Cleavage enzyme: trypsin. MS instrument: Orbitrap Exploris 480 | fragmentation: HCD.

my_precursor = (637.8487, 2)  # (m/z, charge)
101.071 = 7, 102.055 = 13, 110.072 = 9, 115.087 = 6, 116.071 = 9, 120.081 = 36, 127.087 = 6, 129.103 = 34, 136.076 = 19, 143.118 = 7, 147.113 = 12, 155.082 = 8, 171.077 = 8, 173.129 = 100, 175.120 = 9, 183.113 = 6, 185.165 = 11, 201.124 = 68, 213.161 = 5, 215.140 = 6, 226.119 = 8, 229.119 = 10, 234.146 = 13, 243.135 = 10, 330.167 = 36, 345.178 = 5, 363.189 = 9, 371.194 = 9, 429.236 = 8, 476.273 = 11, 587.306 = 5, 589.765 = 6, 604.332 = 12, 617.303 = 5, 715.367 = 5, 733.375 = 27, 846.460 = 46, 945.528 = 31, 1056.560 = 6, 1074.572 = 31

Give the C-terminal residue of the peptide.
Lysine, i.e. K.

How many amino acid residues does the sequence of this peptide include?
A total of 11 residues.

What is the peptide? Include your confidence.
SLEVLEQLESK (0.99)

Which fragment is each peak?
  173.129 a2
  201.124 b2
  846.460 y7
  330.167 b3
  129.103 y1-H2O
  945.528 y8
  1074.572 y9
  733.375 y6
  102.055 immonium E
  234.146 y2
  147.113 y1
  604.332 y5
  185.165 int(VL-CO)
  476.273 y4
  229.119 int(EV)
  243.135 int(LE)
  371.194 int(LEQ)
  363.189 y3
  429.236 b4
  101.071 immonium Q
  183.113 b2-H2O
  1056.560 y9-H2O
  215.140 int(LE-CO)
  715.367 y6-H2O
  587.306 y5-NH3
  345.178 y3-H2O
  213.161 int(VL)

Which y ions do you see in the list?
y1, y2, y3, y4, y5, y6, y7, y8 and y9.

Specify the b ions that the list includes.
b2, b3 and b4.